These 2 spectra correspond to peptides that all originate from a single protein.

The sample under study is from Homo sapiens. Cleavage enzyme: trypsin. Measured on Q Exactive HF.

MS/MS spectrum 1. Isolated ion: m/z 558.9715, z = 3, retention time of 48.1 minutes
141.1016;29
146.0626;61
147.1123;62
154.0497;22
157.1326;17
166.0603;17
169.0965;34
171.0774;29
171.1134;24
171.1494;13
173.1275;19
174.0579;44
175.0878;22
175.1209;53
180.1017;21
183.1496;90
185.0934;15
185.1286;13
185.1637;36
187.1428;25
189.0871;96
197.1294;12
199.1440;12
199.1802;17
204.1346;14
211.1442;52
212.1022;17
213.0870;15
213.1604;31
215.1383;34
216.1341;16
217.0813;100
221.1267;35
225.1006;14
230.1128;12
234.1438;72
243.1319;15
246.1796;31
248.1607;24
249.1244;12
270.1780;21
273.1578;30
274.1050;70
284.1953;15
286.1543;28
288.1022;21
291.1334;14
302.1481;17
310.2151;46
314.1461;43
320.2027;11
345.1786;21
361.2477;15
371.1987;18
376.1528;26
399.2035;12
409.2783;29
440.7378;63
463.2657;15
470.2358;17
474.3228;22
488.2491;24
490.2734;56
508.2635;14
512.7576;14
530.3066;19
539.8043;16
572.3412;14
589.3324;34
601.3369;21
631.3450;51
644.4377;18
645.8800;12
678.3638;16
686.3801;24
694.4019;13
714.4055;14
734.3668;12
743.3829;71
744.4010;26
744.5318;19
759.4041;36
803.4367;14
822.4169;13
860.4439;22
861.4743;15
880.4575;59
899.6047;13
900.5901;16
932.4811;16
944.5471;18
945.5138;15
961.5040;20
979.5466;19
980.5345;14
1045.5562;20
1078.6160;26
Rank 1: [+42.0106]-MNPIVVVHGGGAGPISK
Est. probability: 0.99
Ion assignments: {"146.0626": "a1", "147.1123": "y1", "174.0579": "b1", "216.1341": "y2-H2O", "234.1438": "y2", "288.1022": "b2", "310.2151": "internal PIV", "409.2783": "internal PIVV", "440.7378": "y10++", "490.2734": "y11++", "539.8043": "y12++", "572.3412": "y6", "589.3324": "y13++", "645.8800": "y14++", "678.3638": "b6-H2O", "686.3801": "y8", "694.4019": "y15++", "880.4575": "y10", "961.5040": "y11-H2O", "979.5466": "y11", "1078.6160": "y12"}

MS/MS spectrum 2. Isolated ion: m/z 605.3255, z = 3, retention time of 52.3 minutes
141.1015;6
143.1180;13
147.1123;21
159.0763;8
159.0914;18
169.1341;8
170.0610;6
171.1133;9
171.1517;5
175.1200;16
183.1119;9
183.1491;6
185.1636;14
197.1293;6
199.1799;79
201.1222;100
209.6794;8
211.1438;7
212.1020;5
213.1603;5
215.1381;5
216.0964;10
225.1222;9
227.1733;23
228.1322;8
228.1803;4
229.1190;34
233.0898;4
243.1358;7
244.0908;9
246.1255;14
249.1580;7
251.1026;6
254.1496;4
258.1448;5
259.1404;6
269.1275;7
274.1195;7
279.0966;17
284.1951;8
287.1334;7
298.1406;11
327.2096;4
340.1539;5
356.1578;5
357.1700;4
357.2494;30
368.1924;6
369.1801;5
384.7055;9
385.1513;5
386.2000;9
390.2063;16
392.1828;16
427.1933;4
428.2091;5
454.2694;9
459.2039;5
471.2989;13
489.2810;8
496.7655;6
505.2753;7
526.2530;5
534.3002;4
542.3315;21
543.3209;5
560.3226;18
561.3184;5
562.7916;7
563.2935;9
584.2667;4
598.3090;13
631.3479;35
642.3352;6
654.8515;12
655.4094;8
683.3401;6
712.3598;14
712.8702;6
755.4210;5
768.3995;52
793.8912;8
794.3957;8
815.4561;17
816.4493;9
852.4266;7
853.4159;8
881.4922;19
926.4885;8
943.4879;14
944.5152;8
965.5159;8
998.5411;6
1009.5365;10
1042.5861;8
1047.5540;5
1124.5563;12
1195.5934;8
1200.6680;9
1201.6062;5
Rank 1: DLSAGAVSAVQC[+57.0215]IANPIK
Est. probability: 0.90
Other candidates: LLYDLADQLHAAVGASR picked at isotope +1 - 0.05
Different peptides fit this precursor.
Ion assignments for the leading candidate: {"147.1123": "y1", "201.1222": "a2", "216.0964": "internal SAG", "229.1190": "b2", "258.1448": "internal AVS", "287.1334": "internal SAGA", "298.1406": "b3-H2O", "357.2494": "y3", "369.1801": "b4-H2O", "454.2694": "y4-NH3", "459.2039": "internal AVQC[+57.0215]", "471.2989": "y4", "542.3315": "y5", "655.4094": "y6", "683.3401": "b8-H2O", "815.4561": "y7", "926.4885": "y8-NH3", "943.4879": "y8", "1042.5861": "y9"}

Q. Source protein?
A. Isoaspartyl peptidase/L-asparaginase (ASRGL1, Q7L266).

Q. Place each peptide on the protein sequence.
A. MNPIVVVHGGGAGPISK (1-17), DLSAGAVSAVQCIANPIK (86-103).

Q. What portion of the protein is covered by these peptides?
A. Covered residues: 35/308 (11%).